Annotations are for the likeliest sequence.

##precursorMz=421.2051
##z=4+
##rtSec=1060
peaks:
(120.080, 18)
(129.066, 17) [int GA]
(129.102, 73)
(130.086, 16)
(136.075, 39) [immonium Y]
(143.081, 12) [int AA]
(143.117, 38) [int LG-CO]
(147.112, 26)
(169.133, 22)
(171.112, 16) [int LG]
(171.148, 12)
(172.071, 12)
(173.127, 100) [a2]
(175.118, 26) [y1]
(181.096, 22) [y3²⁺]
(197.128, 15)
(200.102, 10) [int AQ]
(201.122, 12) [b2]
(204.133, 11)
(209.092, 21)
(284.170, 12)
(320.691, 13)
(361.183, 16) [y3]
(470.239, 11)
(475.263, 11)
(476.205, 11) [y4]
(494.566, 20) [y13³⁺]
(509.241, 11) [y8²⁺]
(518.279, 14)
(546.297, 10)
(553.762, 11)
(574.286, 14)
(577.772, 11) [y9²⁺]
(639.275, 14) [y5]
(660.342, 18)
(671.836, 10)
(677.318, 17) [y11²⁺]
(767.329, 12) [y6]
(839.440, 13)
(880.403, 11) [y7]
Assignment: SLGAAQHHLQYDADR [secure, 99%]
Modified residues: none
Share of listed intensity explained: 53%
Bond coverage: 10 of 14
Observed mass: 1680.791 Da
Stretches of unproven order: S1-L2, G3-A4, A5-Q6, A13-D14

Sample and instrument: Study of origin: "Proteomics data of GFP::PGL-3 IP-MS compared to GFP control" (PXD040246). Sampled organism(s): Caenorhabditis elegans. Experimental condition: material: embryos; treatment: heat stress (26 °C); extract: GFP-Trap immunoprecipitation. Proteins were cut into peptides with trypsin. Spectra were recorded on Orbitrap Exploris 480 using HCD fragmentation.